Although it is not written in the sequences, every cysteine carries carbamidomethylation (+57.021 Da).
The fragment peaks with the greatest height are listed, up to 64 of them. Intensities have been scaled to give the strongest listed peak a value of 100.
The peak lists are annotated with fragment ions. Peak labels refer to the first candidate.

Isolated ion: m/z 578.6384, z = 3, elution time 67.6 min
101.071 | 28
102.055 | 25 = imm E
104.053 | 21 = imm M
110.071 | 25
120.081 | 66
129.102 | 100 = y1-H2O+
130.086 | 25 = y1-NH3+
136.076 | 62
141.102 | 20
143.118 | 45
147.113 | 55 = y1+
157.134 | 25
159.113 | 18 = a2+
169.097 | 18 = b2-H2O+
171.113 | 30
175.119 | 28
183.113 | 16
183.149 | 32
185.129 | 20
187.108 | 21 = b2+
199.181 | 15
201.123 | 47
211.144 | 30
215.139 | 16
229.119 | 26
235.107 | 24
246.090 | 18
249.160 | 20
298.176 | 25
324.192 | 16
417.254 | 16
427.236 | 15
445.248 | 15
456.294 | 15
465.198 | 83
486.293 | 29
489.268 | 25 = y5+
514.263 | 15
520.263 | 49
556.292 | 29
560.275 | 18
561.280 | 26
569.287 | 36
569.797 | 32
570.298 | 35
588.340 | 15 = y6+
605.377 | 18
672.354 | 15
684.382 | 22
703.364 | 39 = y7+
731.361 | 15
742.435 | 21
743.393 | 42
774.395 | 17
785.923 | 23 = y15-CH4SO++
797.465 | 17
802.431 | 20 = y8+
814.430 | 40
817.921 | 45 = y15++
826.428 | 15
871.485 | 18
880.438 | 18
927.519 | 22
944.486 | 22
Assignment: VSEM(+15.99)IDKLVDVAAAEK
ID confidence: high
PTMs: oxidation on M4 | Formula: C74H128N18O27S | Theoretical neutral mass: 1732.8917 Da | Explained intensity: 25% | Bond coverage: 7 of 15 | Precursor neutral mass: 1732.893 Da

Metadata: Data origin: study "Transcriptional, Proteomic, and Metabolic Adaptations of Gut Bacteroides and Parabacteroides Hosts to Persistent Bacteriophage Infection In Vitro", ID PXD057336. Protease: trypsin. Mass spectrometer: Orbitrap Exploris 480. Fragmentation method: HCD.